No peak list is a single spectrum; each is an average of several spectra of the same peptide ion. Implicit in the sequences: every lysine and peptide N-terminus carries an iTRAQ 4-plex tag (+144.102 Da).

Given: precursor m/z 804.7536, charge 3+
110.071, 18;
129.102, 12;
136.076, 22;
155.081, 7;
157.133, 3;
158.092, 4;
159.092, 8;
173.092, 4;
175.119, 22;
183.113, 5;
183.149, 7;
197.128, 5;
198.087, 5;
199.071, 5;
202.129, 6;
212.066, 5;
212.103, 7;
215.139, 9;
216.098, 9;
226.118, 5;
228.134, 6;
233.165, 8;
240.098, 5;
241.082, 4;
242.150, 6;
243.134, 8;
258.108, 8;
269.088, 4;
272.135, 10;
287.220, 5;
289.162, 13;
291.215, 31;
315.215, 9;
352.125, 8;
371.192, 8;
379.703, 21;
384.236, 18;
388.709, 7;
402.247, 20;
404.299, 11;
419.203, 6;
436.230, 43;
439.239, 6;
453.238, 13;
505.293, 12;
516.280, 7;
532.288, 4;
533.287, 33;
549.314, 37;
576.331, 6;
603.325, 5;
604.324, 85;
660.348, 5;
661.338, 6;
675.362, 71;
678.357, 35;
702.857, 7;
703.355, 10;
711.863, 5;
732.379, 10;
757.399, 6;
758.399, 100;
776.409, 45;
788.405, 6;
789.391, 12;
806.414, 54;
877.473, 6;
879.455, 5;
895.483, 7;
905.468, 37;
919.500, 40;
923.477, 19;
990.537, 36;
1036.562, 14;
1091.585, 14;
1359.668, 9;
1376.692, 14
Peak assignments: 175.119 y1, 289.162 y2, 436.230 y3, 549.314 y4, 678.357 y5, 806.414 y6, 919.500 y7, 990.537 y8, 1091.585 y9, 1376.692 y12, 202.129 b1, 315.215 b2, 402.247 b3, 533.287 b4, 604.324 b5, 675.362 b6, 776.409 b7, 923.477 b8, 1036.562 b9, 158.092 y1-17, 272.135 y2-17, 419.203 y3-17, 532.288 y4-17, 788.405 y6-18, 789.391 y6-17, 1359.668 y12-17, 384.236 b3-18, 758.399 b7-18, 905.468 b8-18, 287.220 a2, 505.293 a4, 576.331 a5, 895.483 a8, 155.081 internal AT-18, 173.092 internal AT, 198.087 internal NT-18, 215.139 internal EI-28, 216.098 internal NT, 240.098 internal QE-18, 242.150 internal IQ, 243.134 internal EI, 258.108 internal QE, 371.192 internal IQE
Best match: GLSMAATFIGNNTAIQEIFNR [very strong, 99%]
Molecular formula: C103[13C]3H170N29[15N]O32S; Theoretical neutral mass: 2411.2389 Da; Explained intensity: 76%

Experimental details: Species of origin: Plasmodium falciparum. These are HCD spectra.